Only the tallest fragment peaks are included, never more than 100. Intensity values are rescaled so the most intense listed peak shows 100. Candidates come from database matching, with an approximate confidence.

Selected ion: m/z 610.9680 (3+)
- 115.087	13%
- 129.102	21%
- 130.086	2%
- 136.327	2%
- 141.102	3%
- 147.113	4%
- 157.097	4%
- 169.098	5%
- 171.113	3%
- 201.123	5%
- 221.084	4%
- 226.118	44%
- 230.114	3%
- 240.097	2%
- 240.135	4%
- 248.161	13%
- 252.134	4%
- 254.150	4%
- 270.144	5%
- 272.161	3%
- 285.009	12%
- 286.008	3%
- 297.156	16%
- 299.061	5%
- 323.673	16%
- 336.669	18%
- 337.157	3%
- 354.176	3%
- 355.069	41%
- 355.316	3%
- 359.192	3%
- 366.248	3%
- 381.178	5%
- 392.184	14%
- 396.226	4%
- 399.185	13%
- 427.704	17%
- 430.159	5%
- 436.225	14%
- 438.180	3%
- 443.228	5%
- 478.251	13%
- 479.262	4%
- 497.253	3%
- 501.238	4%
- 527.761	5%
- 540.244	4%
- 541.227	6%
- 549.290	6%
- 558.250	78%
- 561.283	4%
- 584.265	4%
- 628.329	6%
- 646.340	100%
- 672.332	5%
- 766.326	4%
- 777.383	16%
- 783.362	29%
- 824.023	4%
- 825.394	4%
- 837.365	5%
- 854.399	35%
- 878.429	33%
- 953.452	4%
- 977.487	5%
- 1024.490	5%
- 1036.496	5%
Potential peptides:
#1 KQN[Deamidated]ADPQAVTMPATETK: likely
#2 KQ[Deamidated]NADPQAVTMPATETK: unlikely
The doubt is over which residue is modified.
From protein: Melanoma-associated antigen D2 (MAGED2, Q9UNF1)
Measured neutral mass: 1829.882 Da
Fragment annotation, taking the likeliest candidate: y1-18 (129.10), y1-17 (130.09), PA-28 internal (141.10), y1 (147.11), PA internal (169.10), AV internal (171.11), VT internal (201.12), PQ internal (226.12), b2-17 (240.14), y2 (248.16), PAT-18 internal (252.13), AVT-18 internal (254.15), PAT internal (270.14), AVT internal (272.16), PQA internal (297.16), y6^2+ (323.67), b3-18 (354.18), y3-18 (359.19), b7^2+ (392.18), PQAV internal (396.23), PATE internal (399.19), b8^2+ (427.70), QN[Deamidated]AD internal (430.16), b4 (443.23), y4 (478.25), b10^2+ (527.76), b5-18 (540.24), b5-17 (541.23), y5 (549.29), b5 (558.25), y6-18 (628.33), y6 (646.34), y7 (777.38), b7 (783.36), b8-17 (837.37), b8 (854.40), y8 (878.43), y9 (977.49), b10-18 (1036.50)

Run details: Source species: Homo sapiens. The digesting enzyme was trypsin. Tandem mass spectra were obtained by HCD.